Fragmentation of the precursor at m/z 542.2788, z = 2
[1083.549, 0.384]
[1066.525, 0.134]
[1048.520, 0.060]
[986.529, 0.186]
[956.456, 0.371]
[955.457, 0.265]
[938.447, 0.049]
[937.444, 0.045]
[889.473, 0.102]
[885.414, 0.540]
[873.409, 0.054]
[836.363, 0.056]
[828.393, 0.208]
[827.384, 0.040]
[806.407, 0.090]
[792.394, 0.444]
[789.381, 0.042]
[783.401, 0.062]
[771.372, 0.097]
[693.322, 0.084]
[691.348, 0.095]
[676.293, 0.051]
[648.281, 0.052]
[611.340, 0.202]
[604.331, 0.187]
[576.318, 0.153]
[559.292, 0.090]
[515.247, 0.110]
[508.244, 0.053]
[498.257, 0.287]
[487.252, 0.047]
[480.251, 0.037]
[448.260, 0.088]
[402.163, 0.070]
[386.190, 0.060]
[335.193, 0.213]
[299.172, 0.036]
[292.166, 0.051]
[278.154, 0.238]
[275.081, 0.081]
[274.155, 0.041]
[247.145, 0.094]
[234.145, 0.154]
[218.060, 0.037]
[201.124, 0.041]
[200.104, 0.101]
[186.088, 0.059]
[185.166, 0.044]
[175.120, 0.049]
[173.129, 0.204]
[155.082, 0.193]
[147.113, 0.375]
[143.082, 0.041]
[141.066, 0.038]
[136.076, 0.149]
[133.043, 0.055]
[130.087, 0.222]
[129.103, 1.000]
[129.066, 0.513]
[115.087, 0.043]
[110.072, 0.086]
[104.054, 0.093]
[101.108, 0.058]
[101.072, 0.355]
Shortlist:
1. KYTDQGIMK | very strong, 99%
Calculated monoisotopic mass: 1082.5430 Da
Explained intensity: 48%
Protein: RNA helicase (Tb10.70.7730, Q38CI6)
Neutral mass: 1082.543 Da
Marked peaks: {"imm. Q": 101.072, "a1": 101.108, "imm. M": 104.054, "y1-H2O": 129.103, "y1-NH3": 130.087, "imm. Y": 136.076, "y1": 147.113, "b2-H2O": 274.155, "y2": 278.154, "b2": 292.166, "internal QGI": 299.172, "internal TDQG": 402.163, "y4": 448.260, "b4": 508.244, "y5-NH3": 559.292, "y5": 576.318, "b6-NH3": 676.293, "y6": 691.348, "b6": 693.322, "b7-NH3": 789.381, "y7": 792.394, "b7": 806.407, "b8": 937.444, "b8 M+1": 938.447, "y8": 955.457, "p": 1083.549}

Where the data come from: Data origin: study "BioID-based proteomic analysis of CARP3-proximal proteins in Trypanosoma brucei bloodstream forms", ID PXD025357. The sample was sourced from Trypanosoma brucei. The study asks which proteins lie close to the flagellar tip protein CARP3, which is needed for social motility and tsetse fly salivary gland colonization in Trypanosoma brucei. Protease: trypsin. MS used: Q Exactive. Note that fragments of known charge are reported as if singly charged.